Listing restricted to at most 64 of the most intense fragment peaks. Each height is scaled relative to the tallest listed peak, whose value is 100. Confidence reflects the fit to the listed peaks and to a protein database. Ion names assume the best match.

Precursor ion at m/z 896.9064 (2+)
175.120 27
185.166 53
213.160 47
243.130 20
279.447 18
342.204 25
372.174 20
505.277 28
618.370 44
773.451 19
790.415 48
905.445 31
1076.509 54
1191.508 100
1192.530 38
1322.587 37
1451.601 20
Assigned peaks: {"175.120": "y1", "505.277": "y5", "618.370": "y6", "790.415": "y8", "905.445": "y9", "1076.509": "y11", "1191.508": "y12", "1322.587": "y13", "1451.601": "y14", "213.160": "b2", "342.204": "b3", "185.166": "a2"}
Proposed peptide: VLEEMDGNDGDISAATR
Posterior probability: 0.99
Runners-up: none
Intensity explained: 82%; Cleavages seen: 10 of 16; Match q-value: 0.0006; Stretches of unproven order: V1-L2, G7-N8, G10-D11, S13-T16

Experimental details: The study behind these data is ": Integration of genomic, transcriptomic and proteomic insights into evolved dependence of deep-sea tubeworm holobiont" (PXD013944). Conditions of this sample: organism: Paraescarpia echinospica with endosymbiont; material: trophosome; setting: deep-sea cold seep. Cleaved with trypsin. Data acquired on LTQ Orbitrap.